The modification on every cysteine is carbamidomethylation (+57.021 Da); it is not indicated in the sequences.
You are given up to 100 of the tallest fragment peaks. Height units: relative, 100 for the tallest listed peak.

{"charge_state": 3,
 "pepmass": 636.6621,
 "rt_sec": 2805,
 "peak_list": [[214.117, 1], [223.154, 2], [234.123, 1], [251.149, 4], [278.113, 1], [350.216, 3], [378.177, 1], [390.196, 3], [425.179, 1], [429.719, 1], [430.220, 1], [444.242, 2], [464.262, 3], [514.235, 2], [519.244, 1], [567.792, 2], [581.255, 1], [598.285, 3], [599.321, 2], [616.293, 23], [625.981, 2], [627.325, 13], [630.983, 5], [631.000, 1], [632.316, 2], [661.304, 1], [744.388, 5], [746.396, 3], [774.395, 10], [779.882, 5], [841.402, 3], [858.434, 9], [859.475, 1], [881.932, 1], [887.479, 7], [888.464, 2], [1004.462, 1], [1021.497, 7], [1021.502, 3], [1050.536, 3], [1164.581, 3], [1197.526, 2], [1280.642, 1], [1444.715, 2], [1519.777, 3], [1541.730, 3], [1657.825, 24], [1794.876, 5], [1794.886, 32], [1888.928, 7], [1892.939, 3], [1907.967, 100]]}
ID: LHVNYFLYNKPENEK
Confidence: almost certain
Modified residues: none | Chemical formula: C89H130N22O25 | Calculated mass: 1906.9577 Da | Intensity explained: 87% | Organism: Flavobacterium johnsoniae | Neutral mass: 1906.964 Da
Peak annotations: 214.12: internal VN, 223.15: a(2), 251.15: b(2), 278.11: internal NY, 350.22: b(3), 390.20: y(3), 425.18: internal NYF, 429.72: y(7)²⁺, 444.24: b(7)²⁺, 464.26: b(4), 519.24: y(4), 567.79: y(9)²⁺, 598.29: y(5)-H2O, 616.29: y(5), 627.33: b(5), 630.98: p-NH3³⁺, 632.32: y(10)-H2O²⁺, 744.39: y(6), 746.40: a(6), 774.40: b(6), 779.88: y(12)²⁺, 841.40: y(7)-NH3, 858.43: y(7), 887.48: b(7), 1004.46: y(8)-NH3, 1021.50: y(8), 1050.54: b(8), 1164.58: b(9), 1444.72: y(11), 1541.73: y(12)-NH3, 1657.83: y(13), 1794.89: y(14), 1907.97: p

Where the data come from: Material from Flavobacterium johnsoniae was analysed. Conditions of this sample: medium: CYE medium. The protein sample was treated with trypsin for digestion. Recorded on timsTOF Pro.